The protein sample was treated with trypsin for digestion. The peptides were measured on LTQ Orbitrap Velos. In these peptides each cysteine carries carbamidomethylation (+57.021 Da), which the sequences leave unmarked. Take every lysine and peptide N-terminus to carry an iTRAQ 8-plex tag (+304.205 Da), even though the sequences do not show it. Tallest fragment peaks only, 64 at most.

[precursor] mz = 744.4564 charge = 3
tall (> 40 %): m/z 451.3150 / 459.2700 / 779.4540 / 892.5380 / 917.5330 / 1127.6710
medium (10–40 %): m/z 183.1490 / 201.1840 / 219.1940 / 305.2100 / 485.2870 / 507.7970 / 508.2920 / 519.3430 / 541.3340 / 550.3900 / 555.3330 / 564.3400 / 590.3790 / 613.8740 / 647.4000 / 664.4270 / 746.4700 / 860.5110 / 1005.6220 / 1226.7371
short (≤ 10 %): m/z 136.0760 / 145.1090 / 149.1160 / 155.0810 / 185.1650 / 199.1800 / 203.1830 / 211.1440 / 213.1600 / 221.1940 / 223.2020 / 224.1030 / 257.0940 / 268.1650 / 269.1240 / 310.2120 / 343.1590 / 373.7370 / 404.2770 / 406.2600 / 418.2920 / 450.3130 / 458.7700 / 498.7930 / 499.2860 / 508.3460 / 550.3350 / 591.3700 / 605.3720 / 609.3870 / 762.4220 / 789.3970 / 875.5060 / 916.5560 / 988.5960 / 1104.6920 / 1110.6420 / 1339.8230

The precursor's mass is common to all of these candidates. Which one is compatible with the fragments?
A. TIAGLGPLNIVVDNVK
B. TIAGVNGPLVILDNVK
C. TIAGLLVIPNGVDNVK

B, i.e. TIAGVNGPLVILDNVK. Matched ions (b and y): 8 for A, 18 for B and 8 for C.

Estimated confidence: 99%
Annotated peaks: 155.0810 = int. GP | 183.1490 = int. PL-CO | 185.1650 = int. LV-CO | 211.1440 = int. PL | 213.1600 = int. LV | 268.1650 = int. GPL | 269.1240 = int. NGP | 305.2100 = cleaved tag | 310.2120 = int. PLV | 343.1590 = int. LDN | 406.2600 = b1 | 451.3150 = y1 | 519.3430 = b2 | 550.3900 = y2 | 590.3790 = b3 | 609.3870 = y8^2 | 647.4000 = b4 | 664.4270 = y3 | 746.4700 = b5 | 762.4220 = y4-NH3 | 779.4540 = y4 | 860.5110 = b6 | 875.5060 = y5-NH3 | 892.5380 = y5 | 917.5330 = b7 | 988.5960 = y6-NH3 | 1005.6220 = y6 | 1104.6920 = y7 | 1110.6420 = b9-NH3 | 1127.6710 = b9 | 1226.7371 = b10 | 1339.8230 = b11